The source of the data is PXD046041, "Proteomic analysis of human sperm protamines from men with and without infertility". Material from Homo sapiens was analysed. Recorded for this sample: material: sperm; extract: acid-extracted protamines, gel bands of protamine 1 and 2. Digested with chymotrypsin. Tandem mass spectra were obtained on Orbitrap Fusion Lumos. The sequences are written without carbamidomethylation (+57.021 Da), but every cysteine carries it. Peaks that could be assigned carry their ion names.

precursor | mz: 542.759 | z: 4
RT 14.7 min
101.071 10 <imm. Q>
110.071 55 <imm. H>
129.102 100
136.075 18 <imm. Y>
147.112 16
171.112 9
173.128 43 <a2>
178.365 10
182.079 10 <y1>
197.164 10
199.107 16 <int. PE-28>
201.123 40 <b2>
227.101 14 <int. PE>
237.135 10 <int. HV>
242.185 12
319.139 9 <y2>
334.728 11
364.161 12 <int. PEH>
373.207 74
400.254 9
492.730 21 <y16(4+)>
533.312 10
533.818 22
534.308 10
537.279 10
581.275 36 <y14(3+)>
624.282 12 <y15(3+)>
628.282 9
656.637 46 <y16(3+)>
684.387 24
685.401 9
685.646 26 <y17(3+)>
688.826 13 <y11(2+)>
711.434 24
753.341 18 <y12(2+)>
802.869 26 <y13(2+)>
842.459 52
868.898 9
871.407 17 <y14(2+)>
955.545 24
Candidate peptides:
1. LSPEHVEVYERTHGQSHY | 99%
Mods: none; Chemical formula: C95H138N28O31; Explained intensity: 50%; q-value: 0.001; Protein match: Protamine-2 (PRM2, P04554); Observed mass: 2167.007 Da